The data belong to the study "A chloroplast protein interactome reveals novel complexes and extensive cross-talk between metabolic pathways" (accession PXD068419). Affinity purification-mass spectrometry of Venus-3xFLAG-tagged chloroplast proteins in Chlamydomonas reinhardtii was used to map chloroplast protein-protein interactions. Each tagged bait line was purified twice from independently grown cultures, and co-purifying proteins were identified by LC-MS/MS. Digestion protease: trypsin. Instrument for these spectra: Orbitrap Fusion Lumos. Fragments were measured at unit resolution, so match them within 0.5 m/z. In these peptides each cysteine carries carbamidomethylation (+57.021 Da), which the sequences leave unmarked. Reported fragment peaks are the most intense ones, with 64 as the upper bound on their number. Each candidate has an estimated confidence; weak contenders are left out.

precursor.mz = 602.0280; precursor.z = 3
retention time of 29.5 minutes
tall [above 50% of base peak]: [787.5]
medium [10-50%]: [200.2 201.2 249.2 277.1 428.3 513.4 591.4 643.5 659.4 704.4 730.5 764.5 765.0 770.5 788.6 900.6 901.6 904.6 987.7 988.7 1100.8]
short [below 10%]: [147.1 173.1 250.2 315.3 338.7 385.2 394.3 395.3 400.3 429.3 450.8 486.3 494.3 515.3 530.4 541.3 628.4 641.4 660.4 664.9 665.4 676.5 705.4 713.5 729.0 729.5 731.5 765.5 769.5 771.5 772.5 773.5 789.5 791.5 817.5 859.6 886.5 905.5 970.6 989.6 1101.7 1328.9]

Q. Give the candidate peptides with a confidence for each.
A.
1. YLAKDILSLGSLRVQK, 99%

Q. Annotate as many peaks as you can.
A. 147.1 y1, 530.4 y4, 643.5 y5, 730.5 y6, 787.5 y7, 394.3 y7²⁺, 900.6 y8, 450.8 y8²⁺, 987.7 y9, 494.3 y9²⁺, 1100.8 y10, 1328.9 y12, 664.9 y12²⁺, 729.0 y13²⁺, 764.5 y14²⁺, 277.1 b2, 591.4 b5, 704.4 b6, 817.5 b7, 904.6 b8, 513.4 y4-NH3, 713.5 y6-NH3, 769.5 y7-H2O, 770.5 y7-NH3, 970.6 y9-NH3, 886.5 b8-H2O, 249.2 a2, 676.5 a6, 705.4 b6+i, 731.5 y6+i, 771.5 y7-NH3+i, 788.6 y7+i, 901.6 y8+i, 905.5 b8+i, 988.7 y9+i, 1101.7 y10+i

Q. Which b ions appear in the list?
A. b2, b5, b6, b7 and b8.

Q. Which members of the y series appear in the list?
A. y1, y4, y5, y6, y7, y8, y9, y10, y12, y13 and y14.

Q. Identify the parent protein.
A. Small ribosomal subunit protein uS3c (rps3, Q08365), residues 345 to 360.